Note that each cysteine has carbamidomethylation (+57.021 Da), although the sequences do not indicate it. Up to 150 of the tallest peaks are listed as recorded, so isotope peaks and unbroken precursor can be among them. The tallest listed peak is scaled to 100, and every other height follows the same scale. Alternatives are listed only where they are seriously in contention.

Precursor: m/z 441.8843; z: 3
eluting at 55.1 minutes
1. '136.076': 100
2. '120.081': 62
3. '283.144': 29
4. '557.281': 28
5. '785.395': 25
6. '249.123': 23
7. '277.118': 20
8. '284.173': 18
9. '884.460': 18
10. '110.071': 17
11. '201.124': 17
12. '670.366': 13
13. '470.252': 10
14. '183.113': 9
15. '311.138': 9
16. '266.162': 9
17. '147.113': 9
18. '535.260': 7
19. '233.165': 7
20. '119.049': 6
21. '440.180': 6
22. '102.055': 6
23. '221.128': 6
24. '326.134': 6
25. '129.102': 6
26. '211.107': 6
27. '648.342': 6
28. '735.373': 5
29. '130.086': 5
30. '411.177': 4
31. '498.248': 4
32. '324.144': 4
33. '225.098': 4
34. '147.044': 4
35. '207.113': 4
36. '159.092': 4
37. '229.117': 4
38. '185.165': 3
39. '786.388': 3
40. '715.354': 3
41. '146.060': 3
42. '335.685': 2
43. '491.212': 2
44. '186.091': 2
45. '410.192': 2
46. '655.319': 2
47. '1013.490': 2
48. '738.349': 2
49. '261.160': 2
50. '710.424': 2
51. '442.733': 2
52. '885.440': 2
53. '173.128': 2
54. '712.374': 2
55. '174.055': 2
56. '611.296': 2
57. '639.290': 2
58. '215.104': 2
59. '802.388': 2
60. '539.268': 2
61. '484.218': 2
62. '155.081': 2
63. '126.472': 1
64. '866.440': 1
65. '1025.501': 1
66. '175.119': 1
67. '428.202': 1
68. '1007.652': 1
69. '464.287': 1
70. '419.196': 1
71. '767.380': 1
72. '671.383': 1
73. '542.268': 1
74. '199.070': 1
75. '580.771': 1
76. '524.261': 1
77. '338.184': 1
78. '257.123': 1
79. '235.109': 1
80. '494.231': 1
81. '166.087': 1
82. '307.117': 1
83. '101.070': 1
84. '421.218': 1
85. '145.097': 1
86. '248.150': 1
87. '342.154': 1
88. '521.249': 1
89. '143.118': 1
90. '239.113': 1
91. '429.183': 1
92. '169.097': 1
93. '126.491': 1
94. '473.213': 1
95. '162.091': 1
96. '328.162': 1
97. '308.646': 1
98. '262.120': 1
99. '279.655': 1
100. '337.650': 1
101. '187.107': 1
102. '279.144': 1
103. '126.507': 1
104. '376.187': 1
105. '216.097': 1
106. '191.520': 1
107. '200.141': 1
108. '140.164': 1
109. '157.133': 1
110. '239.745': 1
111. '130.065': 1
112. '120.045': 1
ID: YFEVDLSWHK (0.99)
Modified residues: none
Theoretical neutral mass: 1322.6295 Da
Bond coverage: 8 of 9
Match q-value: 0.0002
Source protein: Uricase (SMACR_02127, A0A8S8ZWE1)
Location: 270-279
Species: Sordaria macrospora
Specificity: one end was not made by the enzyme
Interpreted peaks: 136.08 Imm-Y; 120.08 Imm-F; 283.14 a2; 557.28 y4; 785.40 y6; 249.12 internal-FE-CO; 277.12 internal-FE; 284.17 y2; 884.46 y7; 110.07 Imm-H; 201.12 internal-LS; 670.37 y5; 470.25 y3; 183.11 internal-LS-H2O; 311.14 b2; 266.16 y2-H2O; 147.11 y1; 440.18 b3; 102.06 Imm-E; 129.10 y1-H2O; 211.11 internal-EV-H2O; 130.09 y1-NH3; 411.18 internal-SWH; 498.25 y8-H2O++; 324.14 internal-WH; 159.09 Imm-W; 229.12 internal-EV; 335.69 y5++; 491.21 internal-FEVD; 1013.49 y8; 173.13 internal-LS-CO; 215.10 internal-VD; 539.27 y4-H2O; 866.44 y7-H2O; 767.38 y6-H2O; 524.26 internal-LSWH; 187.11 internal-VD-CO; 279.14 y4++; 376.19 internal-FEV

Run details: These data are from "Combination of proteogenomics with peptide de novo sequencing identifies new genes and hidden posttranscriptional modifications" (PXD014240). Sample source (organism): Sordaria macrospora. Experimental condition: strain: R19027 (wild type); genotype: wild type; genome: PRJNA391581; material: mycelium; time: 7 days; medium: BMM liquid medium; method: trypsin digestion, pH 8. The peptides result from digestion with trypsin.